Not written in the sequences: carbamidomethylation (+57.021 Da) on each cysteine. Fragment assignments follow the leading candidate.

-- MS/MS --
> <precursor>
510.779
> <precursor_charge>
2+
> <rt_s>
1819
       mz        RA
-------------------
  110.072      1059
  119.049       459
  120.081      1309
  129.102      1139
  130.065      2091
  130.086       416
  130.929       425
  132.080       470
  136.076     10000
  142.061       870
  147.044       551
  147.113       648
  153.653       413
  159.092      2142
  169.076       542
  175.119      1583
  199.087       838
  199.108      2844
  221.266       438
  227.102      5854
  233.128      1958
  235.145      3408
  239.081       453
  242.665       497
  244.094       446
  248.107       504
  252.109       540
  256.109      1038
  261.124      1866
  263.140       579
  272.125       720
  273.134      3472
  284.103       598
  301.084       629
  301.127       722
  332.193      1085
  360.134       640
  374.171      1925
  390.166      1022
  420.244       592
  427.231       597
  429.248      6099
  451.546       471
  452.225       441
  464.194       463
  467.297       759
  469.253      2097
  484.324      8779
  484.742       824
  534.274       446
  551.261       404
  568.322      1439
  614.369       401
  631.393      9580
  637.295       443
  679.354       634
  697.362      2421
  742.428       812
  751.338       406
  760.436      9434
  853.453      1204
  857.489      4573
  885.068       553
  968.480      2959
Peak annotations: 120.081 immonium F | 136.076 immonium Y | 175.119 y1 | 199.108 internal PE-CO | 227.102 internal PE | 233.128 a2 | 242.665 y4++ | 261.124 b2 | 374.171 internal PEF | 390.166 b3 | 420.244 y7-H2O++ | 429.248 y7++ | 467.297 y4-NH3 | 484.324 y4 | 614.369 y5-NH3 | 631.393 y5 | 742.428 y6-H2O | 760.436 y6 | 857.489 y7
Proposed peptides:
* YPEFPVLR (99%)
Monoisotopic mass: 1019.5440 Da | Intensity explained: 62% | Backbone bonds with an ion: 5 of 7 | Source protein: V-type proton ATPase catalytic subunit A (VMA1, P17255) | Residues: 930-937 | Cleavage: one end was not made by the enzyme | Residues the ladder does not order: P5-L7

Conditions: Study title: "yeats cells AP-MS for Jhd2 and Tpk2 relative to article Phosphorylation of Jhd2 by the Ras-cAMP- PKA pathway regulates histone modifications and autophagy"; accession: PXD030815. The sample under study is from Saccharomyces cerevisiae. Conditions of this sample: material: affinity-purified protein complexes from cell lysate; medium: YPD rich medium; time: grown to OD600 1.0; extract: anti-FLAG or IgG bead affinity purification, on-bead trypsin digest. Cleaved with trypsin. Instrument: Q Exactive HF; fragmentation: HCD.